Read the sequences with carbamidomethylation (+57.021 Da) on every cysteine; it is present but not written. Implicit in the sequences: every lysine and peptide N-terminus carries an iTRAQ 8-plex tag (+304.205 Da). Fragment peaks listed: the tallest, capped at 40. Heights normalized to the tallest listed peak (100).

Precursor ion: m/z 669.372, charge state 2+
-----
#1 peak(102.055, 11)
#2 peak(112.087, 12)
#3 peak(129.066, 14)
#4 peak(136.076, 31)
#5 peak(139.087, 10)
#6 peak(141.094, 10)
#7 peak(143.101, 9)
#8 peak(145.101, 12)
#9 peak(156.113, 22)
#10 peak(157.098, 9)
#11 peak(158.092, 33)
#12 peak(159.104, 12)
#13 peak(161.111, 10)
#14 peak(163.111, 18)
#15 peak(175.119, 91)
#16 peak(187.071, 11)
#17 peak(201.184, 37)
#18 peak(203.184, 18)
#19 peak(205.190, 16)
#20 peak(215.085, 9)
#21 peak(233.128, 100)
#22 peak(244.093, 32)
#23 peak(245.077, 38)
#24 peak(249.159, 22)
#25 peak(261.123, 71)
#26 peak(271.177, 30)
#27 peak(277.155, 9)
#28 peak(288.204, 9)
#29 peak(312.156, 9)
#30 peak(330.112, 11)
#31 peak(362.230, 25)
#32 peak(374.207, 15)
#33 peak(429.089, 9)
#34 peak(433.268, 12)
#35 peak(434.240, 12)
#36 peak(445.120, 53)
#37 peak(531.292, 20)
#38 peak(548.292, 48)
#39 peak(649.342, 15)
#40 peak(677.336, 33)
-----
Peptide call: GADELPYLR
How sure: 99%
Modifications: only the fixed ones | Elemental formula: C53[13C]7H96N15[15N]O18 | Calculated monoisotopic mass: 1336.7294 Da | Intensity explained: 41% | Bond coverage: 6 of 8
What each peak is: {"175.119": "y1", "288.204": "y2", "362.230": "b1", "433.268": "b2", "548.292": "b3", "677.336": "b4", "158.092": "y1-NH3", "271.177": "y2-NH3", "434.240": "y3-NH3", "531.292": "y4-NH3", "649.342": "a4", "374.207": "int(LPY)", "102.055": "imm E", "112.087": "imm R-NH3", "136.076": "imm Y"}

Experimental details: Organism of origin: Rattus rattus. Experimental condition: material: INS-1E insulinoma cells; strain: INS-1E. The peptides result from digestion with trypsin. The instrument in this experiment was LTQ Orbitrap Velos; ions were fragmented by HCD.